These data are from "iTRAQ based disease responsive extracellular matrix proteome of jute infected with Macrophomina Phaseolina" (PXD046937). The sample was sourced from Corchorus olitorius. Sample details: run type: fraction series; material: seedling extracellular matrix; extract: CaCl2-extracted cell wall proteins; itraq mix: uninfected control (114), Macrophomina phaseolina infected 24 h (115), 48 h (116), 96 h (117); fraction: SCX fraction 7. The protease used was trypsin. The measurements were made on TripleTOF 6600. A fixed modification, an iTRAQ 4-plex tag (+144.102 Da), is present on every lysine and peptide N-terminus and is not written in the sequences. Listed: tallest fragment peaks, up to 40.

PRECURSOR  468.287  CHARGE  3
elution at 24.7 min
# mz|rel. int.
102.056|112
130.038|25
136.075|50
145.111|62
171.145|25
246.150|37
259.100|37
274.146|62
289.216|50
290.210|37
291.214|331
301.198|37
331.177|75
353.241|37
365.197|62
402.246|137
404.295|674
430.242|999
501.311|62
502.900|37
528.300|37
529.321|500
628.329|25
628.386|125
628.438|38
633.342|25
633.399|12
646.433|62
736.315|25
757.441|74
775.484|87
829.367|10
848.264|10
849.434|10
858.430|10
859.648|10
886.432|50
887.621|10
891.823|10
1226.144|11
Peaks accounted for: 291.214 (y1 +K), 404.295 (y2 +L), 646.433 (y4 +EI), 775.484 (y5 +E), 274.146 (b1 +E), 331.177 (b2 +G), 430.242 (b3 +V), 529.321 (b4 +V), 628.386 (b5 +V), 757.441 (b6 +E), 886.432 (b7 +E), 628.438 (y4-H2O), 246.150 (a1), 402.246 (a3), 259.100 (internal EE), 102.056 (E immonium), 145.111 (tag ion)
Peptide: EGVVVEEILK, probability 99%
Matched intensity: 85%; Bonds covered: 9 of 9; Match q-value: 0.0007; Taxon: Corchorus olitorius; Residues the ladder does not order: none